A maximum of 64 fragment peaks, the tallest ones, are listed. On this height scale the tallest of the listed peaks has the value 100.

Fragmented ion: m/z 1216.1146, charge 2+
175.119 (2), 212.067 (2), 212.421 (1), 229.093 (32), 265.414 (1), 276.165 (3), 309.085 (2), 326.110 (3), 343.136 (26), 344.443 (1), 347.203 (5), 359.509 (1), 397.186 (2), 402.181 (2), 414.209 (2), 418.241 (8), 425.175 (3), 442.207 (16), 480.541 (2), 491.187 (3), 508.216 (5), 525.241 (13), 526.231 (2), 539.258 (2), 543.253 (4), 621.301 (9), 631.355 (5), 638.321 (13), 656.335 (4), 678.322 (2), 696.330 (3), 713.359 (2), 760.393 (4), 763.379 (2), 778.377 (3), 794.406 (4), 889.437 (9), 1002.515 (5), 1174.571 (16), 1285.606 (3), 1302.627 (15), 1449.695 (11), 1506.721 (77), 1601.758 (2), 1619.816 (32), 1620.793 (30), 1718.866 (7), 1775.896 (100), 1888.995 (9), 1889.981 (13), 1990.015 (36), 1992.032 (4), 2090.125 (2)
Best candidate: NNNVTIGVLGFQGDIEENVAATR
Conf.: very high, 99%
PTMs: none; Calculated mass: 2430.2139 Da; Bonds covered: 19 of 22; Measured neutral mass: 2430.215 Da
Interpreted peaks:
175.119 2 y1
212.067 2 b2-NH3
212.421 1 ?
229.093 32 b2
265.414 1 ?
276.165 3 y2
309.085 2 ?
326.110 3 b3-NH3
343.136 26 b3
344.443 1 ?
347.203 5 y3
359.509 1 ?
397.186 2 ?
402.181 2 ?
414.209 2 a4
418.241 8 y4
425.175 3 b4-NH3
442.207 16 b4
480.541 2 ?
491.187 3 ?
508.216 5 ?
525.241 13 b5-H2O
526.231 2 b5-NH3
539.258 2 ?
543.253 4 b5
621.301 9 ?
631.355 5 y6
638.321 13 b6-H2O
656.335 4 b6
678.322 2 ?
696.330 3 b7-NH3
713.359 2 b7
760.393 4 y7
763.379 2 ?
778.377 3 ?
794.406 4 b8-H2O
889.437 9 y8
1002.515 5 y9
1174.571 16 y11
1285.606 3 y12-NH3
1302.627 15 y12
1449.695 11 y13
1506.721 77 y14
1601.758 2 ?
1619.816 32 y15
1620.793 30 ?
1718.866 7 y16
1775.896 100 y17
1888.995 9 y18
1889.981 13 ?
1990.015 36 y19
1992.032 4 ?
2090.125 2 ?

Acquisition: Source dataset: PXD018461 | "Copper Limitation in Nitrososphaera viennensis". Sample: Nitrososphaera viennensis EN76. The sample: strain: EN76; material: cells; treatment: copper limitation (TETA chelator); time: 13 days; extract: TRIzol protein extract. The proteins were cleaved with trypsin. Spectrometer: Q Exactive Plus. These are deconvoluted peaks, so an ion of higher charge, the precursor included, can appear at its 1+ m/z.